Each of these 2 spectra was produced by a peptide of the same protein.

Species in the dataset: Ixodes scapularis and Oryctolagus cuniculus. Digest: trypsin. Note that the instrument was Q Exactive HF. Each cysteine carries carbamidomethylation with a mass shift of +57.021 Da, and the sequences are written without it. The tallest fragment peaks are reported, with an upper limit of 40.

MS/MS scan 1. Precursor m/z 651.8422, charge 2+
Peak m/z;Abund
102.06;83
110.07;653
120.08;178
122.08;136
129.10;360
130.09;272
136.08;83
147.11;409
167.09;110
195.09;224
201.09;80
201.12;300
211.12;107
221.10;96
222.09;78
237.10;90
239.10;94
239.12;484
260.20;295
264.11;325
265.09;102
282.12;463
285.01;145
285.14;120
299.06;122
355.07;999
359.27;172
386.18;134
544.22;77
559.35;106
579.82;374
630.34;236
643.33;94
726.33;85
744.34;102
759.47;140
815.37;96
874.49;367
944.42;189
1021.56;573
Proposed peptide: (carb)-THFDTVAEVLK
Match probability: 85%
Fragment ions: imm E at 102.06 | imm H at 110.07 | imm F at 120.08 | y1-H2O at 129.10 | y1-NH3 at 130.09 | y1 at 147.11 | internal AE at 201.09 | internal TV at 201.12 | y2 at 260.20 | b2-H2O at 264.11 | b2 at 282.12 | internal HF at 285.14 | y3 at 359.27 | b4 at 544.22 | y5 at 559.35 | y10++ at 579.82 | precursor-NH3++ at 643.33 | b6-H2O at 726.33 | y7 at 759.47 | b7 at 815.37 | y8 at 874.49 | b8 at 944.42 | y9 at 1021.56

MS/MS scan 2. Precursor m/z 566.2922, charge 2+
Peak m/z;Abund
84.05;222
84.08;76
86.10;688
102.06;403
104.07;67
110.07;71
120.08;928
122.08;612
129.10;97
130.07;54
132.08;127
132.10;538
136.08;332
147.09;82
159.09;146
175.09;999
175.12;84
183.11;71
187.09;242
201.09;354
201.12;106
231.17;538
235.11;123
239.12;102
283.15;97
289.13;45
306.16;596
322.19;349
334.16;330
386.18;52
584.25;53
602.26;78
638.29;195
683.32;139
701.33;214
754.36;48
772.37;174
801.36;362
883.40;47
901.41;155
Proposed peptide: THFDTVAEVL
Match probability: 99%
Fragment ions: imm E-H2O at 84.05 | imm L/I at 86.10 | imm E at 102.06 | imm H at 110.07 | imm F at 120.08 | y1 at 132.10 | y2 at 231.17 | b2 at 239.12 | b3 at 386.18 | b5-H2O at 584.25 | b5 at 602.26 | b6-H2O at 683.32 | b6 at 701.33 | b7-H2O at 754.36 | b7 at 772.37 | b8-H2O at 883.40 | b8 at 901.41

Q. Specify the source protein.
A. Salivary cystatin-L (IscW_ISCW018603, B7PKZ2, Ixodes scapularis).

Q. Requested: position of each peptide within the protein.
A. THFDTVAEVL (57-66), THFDTVAEVLK (57-67).

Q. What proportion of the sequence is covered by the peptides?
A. The peptides cover 11 of the 133 residues, i.e. 8%.